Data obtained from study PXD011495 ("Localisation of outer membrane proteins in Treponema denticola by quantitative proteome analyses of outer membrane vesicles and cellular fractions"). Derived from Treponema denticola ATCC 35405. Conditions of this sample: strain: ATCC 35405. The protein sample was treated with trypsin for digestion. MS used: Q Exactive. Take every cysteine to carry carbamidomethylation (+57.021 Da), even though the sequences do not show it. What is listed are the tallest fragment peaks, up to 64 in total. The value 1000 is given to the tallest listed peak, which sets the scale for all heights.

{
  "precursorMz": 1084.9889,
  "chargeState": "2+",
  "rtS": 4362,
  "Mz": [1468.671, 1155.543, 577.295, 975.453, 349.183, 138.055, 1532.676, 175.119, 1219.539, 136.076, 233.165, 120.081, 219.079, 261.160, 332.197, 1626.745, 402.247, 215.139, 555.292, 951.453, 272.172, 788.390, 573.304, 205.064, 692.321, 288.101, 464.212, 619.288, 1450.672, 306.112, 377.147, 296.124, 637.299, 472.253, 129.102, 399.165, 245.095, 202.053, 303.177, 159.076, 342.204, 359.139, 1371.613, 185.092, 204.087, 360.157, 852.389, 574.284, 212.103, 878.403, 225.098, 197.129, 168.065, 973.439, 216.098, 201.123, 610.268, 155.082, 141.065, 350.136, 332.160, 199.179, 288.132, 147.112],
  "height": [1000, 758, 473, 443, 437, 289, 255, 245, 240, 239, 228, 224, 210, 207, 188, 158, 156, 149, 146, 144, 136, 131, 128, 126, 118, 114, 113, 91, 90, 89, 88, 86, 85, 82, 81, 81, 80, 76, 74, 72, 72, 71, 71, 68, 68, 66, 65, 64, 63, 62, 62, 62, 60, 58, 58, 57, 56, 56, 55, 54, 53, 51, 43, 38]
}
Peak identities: F immonium = 120.081 | y1 = 175.119 | a2 = 233.165 | b2 = 261.160 | internal M(ox)GT-H2O = 288.101 | internal M(ox)GT = 306.112 | y3-NH3 = 332.160 | b3 = 332.197 | y3 = 349.183 | internal AM(ox)GT = 377.147 | internal PWD = 399.165 | y4 = 464.212 | b5-CH4SO = 472.253 | b6-CH4SO = 573.304 | y5 = 577.295 | y10++ = 610.268 | b6-H2O = 619.288 | b6 = 637.299 | y6 = 692.321 | y7 = 878.403 | y8 = 975.453 | y10-CH4SO = 1155.543 | y10 = 1219.539 | y12-CH4SO = 1371.613 | y13-CH4SO = 1468.671 | y13 = 1532.676 | y15-CH4SO = 1626.745
Possible identities: {"FLAM(ox)GTPSEPM(ox)PWDLDSSR": 0.99}
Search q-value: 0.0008 | Observed mass: 2167.963 Da